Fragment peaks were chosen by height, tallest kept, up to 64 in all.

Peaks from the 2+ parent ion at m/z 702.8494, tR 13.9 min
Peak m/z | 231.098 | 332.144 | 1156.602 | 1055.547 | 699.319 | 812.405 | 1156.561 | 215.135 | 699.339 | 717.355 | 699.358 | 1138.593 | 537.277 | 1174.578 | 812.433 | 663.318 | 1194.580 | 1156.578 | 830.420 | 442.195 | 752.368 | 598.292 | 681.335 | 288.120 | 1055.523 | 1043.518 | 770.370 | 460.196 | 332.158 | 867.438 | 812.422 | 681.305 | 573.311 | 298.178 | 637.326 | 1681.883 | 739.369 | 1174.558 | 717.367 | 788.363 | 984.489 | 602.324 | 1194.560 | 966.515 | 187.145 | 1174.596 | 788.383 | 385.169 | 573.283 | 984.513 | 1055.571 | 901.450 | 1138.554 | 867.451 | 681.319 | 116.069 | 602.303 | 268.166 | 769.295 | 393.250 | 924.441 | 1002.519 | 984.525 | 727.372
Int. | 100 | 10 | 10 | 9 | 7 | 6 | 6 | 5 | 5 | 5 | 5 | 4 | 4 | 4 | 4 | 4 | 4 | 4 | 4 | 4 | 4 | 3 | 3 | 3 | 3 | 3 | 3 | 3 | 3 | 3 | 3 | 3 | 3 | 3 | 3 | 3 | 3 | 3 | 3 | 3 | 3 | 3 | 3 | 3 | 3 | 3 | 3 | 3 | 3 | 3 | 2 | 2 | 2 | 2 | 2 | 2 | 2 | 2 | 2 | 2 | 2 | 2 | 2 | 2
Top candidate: ITTDAAGSIATATPD
Estimated confidence: firm, 99%
Modified residues: none
Bond coverage: 8 of 14
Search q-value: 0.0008
Assignments: {"y2": 231.098, "y3": 332.144, "b2": 215.135, "b6": 573.283, "b8": 717.355, "b9": 830.420, "b10": 901.450, "b11": 1002.519, "b13": 1174.596, "y4-H2O": 385.169, "b3-H2O": 298.178, "b8-H2O": 699.339, "b9-H2O": 812.422, "b11-H2O": 984.489, "b12-H2O": 1055.547, "b13-H2O": 1156.578, "a2": 187.145, "int(TDA)": 288.120}

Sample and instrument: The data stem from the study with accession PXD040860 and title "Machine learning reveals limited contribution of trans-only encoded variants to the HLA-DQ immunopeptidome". The sample was obtained from Homo sapiens. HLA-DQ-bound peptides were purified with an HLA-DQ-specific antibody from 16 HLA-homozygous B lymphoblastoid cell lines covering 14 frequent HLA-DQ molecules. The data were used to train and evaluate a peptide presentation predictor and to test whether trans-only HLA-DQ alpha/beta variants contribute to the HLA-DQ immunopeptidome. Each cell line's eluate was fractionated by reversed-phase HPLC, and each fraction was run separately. The sample: run type: fraction series; strain: IHW09090; material: HLA-homozygous B lymphoblastoid cells; medium: RPMI with 15% fetal bovine serum and sodium pyruvate; extract: HLA-DQ-bound peptides (SPVL3 antibody affinity eluate); fraction: RP-HPLC fraction 18. Note that the peptides were measured with no protease digestion. Instrument for these spectra: TripleTOF 5600.